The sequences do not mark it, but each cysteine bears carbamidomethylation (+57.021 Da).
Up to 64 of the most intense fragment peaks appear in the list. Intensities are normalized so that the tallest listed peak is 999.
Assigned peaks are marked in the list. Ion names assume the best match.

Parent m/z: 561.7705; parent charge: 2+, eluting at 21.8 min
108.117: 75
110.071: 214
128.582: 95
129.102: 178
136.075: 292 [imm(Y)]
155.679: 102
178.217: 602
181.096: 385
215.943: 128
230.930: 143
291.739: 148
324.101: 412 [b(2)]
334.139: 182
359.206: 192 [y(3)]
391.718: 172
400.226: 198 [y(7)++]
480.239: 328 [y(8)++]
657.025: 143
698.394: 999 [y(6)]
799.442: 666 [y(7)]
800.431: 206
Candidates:
1) YCTPNKPSR (confidence 99%)
Modified residues: only the fixed ones
Molecular formula: C47H75N15O15S
Precursor mass error: -2.1 ppm
Matched intensity: 53%
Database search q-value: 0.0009
Protein: Sarcoplasmic/endoplasmic reticulum calcium ATPase 2 (ATP2A2, P16615)
Position in protein: 497-505
Organism: Homo sapiens
Stretches of unproven order: P4-K6, P7-R9

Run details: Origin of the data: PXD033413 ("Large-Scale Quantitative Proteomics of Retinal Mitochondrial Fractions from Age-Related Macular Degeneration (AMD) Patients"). Organism(s): Homo sapiens. Sample conditions: material: retinal pigment epithelium, organelle-enriched fraction; clinical group: early AMD (Minnesota Grading System stage 2). Protease: trypsin. Analysis was carried out on Orbitrap Fusion Lumos.